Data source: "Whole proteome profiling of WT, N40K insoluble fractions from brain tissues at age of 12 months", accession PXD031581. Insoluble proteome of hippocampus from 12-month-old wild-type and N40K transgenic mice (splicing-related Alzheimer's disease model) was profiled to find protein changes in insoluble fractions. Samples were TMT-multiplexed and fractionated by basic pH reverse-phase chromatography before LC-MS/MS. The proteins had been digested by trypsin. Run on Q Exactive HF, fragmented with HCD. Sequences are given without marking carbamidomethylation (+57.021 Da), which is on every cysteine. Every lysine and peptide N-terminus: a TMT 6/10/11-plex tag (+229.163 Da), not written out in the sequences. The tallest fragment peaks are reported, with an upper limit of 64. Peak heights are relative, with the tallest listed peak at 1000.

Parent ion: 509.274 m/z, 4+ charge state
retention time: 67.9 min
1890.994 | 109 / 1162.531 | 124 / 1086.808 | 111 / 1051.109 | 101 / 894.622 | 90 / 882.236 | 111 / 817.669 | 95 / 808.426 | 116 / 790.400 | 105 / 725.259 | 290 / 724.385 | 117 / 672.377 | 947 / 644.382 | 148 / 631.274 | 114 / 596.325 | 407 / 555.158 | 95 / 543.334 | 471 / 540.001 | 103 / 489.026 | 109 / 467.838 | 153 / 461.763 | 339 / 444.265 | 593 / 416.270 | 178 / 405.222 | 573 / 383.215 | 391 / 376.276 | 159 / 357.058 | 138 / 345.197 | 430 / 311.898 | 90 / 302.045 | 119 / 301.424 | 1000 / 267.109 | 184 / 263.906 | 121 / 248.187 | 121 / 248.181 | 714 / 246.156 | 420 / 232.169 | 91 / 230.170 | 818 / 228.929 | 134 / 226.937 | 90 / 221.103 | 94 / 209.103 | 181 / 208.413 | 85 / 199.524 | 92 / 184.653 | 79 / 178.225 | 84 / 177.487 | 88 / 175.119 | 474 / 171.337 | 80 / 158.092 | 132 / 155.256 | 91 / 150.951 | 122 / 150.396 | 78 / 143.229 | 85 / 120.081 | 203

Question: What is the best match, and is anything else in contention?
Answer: DVVEHLLQM(ox)GANVHAR (confidence 99%)

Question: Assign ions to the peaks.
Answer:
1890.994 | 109 ? / 1162.531 | 124 ? / 1086.808 | 111 ? / 1051.109 | 101 ? / 894.622 | 90 ? / 882.236 | 111 ? / 817.669 | 95 ? / 808.426 | 116 ? / 790.400 | 105 ? / 725.259 | 290 ? / 724.385 | 117 y7 / 672.377 | 947 b4 / 644.382 | 148 a4 / 631.274 | 114 ? / 596.325 | 407 y5 / 555.158 | 95 ? / 543.334 | 471 b3 / 540.001 | 103 ? / 489.026 | 109 ? / 467.838 | 153 ? / 461.763 | 339 b6++ / 444.265 | 593 b2 / 416.270 | 178 a2 / 405.222 | 573 b5++ / 383.215 | 391 y3 / 376.276 | 159 ? / 357.058 | 138 ? / 345.197 | 430 b1 / 311.898 | 90 ? / 302.045 | 119 ? / 301.424 | 1000 ? / 267.109 | 184 internal EH / 263.906 | 121 ? / 248.187 | 121 ? / 248.181 | 714 ? / 246.156 | 420 y2 / 232.169 | 91 ? / 230.170 | 818 tag ion / 228.929 | 134 ? / 226.937 | 90 ? / 221.103 | 94 ? / 209.103 | 181 internal HA / 208.413 | 85 ? / 199.524 | 92 ? / 184.653 | 79 ? / 178.225 | 84 ? / 177.487 | 88 ? / 175.119 | 474 y1 / 171.337 | 80 ? / 158.092 | 132 y1-NH3 / 155.256 | 91 ? / 150.951 | 122 ? / 150.396 | 78 ? / 143.229 | 85 ? / 120.081 | 203 ?